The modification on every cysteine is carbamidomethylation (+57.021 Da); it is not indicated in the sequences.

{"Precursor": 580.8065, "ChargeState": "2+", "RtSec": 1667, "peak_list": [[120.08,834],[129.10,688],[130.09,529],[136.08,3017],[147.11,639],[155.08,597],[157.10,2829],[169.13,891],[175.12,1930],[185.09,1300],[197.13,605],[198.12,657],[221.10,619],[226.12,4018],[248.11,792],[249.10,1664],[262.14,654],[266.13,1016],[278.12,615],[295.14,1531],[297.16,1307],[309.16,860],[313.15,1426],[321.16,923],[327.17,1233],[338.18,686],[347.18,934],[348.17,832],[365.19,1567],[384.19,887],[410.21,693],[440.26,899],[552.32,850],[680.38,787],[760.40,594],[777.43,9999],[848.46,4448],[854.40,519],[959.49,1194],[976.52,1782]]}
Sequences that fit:
1. SPQAPQTIYR (prob. 0.99)
Modified residues: none | Intensity explained: 72% | Bond coverage: 6 of 9 | Species: Proteus mirabilis | Observed mass: 1159.598 Da
Interpreted peaks: {"Imm-Y": 136.08, "a2": 157.10, "y1": 175.12, "b2": 185.09, "PQ-CO internal": 198.12, "PQ internal": 226.12, "b3-H2O": 295.14, "PQA internal": 297.16, "PQT-H2O internal": 309.16, "b3": 313.15, "y2-NH3": 321.16, "PQT internal": 327.17, "y2": 338.18, "b4": 384.19, "y4": 552.32, "y6-NH3": 760.40, "y6": 777.43, "y7": 848.46, "y8-NH3": 959.49, "y8": 976.52}

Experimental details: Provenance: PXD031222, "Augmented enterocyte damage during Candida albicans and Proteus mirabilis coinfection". Species listed for the study: Candida albicans and Proteus mirabilis HI4320. The sample: strain: HI4320; medium: KBM cell culture medium; treatment: none (unconditioned medium); time: 5 h. Digest: trypsin. Mass spectrometer: Q Exactive HF.